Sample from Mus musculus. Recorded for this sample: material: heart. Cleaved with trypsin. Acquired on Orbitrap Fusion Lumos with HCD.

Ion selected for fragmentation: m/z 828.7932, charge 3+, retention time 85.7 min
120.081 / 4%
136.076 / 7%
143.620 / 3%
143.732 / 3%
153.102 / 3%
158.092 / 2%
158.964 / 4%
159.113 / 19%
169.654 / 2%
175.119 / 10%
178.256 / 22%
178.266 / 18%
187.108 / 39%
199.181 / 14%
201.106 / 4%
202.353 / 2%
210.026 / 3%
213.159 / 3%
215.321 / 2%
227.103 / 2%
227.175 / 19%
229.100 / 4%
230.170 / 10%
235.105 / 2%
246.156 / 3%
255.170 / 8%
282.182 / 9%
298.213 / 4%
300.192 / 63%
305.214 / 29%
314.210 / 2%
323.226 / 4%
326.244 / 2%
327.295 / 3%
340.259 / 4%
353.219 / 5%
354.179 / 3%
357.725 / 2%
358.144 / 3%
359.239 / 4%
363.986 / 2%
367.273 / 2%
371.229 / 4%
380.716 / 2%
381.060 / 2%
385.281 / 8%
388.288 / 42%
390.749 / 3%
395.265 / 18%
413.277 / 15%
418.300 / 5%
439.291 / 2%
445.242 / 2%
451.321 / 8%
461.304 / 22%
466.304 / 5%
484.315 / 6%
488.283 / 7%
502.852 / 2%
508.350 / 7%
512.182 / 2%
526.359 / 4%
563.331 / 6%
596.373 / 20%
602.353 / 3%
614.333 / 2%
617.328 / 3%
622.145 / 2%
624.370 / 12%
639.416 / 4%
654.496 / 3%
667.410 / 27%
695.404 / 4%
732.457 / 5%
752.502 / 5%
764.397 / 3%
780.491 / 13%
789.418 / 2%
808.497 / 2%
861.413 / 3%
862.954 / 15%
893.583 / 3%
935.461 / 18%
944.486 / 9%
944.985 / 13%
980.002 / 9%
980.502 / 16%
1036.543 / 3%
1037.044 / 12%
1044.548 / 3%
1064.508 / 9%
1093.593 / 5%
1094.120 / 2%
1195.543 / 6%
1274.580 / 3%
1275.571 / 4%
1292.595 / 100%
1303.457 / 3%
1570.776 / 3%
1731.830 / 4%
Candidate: SVLLLAYK(+304.21)PMEGNFEEIAR - secure, 99%
Modifications: a TMTpro tag on K8
Elemental formula: C107[13C]7H183N25[15N]2O32S
Matched intensity: 66%
Cleavages seen: 16 of 18
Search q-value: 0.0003
From protein: DNA damage-binding protein 1 (Ddb1, Q3U1J4)
Protein positions: 929-947
Observed mass: 2483.358 Da
Stretches of unproven order: S1-V2, G12-N13
Fragment assignments: 120.081 (imm(F)), 136.076 (imm(Y)), 158.092 (y1-NH3), 159.113 (a2), 175.119 (y1), 187.108 (b2), 199.181 (internal LL-CO), 201.106 (internal PM-CO), 213.159 (internal VL), 227.175 (internal LL), 229.100 (internal PM), 246.156 (y2), 282.182 (b3-H2O), 298.213 (internal LLA), 300.192 (b3), 305.214 (tag ion), 326.244 (internal VLL), 340.259 (internal LLL), 358.144 (internal PME), 359.239 (y3), 385.281 (a4), 395.265 (b4-H2O), 413.277 (b4), 488.283 (y4), 508.350 (b5-H2O), 526.359 (b5), 596.373 (internal YK(+304.21)), 617.328 (y5), 667.410 (internal AYK(+304.21)), 764.397 (y6), 780.491 (internal LAYK(+304.21)), 861.413 (y7-NH3), 862.954 (y12 2+), 935.461 (y8), 944.486 (y13 2+), 944.985 (y13 2+ iso1), 980.002 (y14 2+), 980.502 (y14 2+ iso1), 1036.543 (y15 2+), 1064.508 (y9), 1195.543 (y10), 1274.580 (y11-H2O), 1275.571 (y11-NH3), 1292.595 (y11)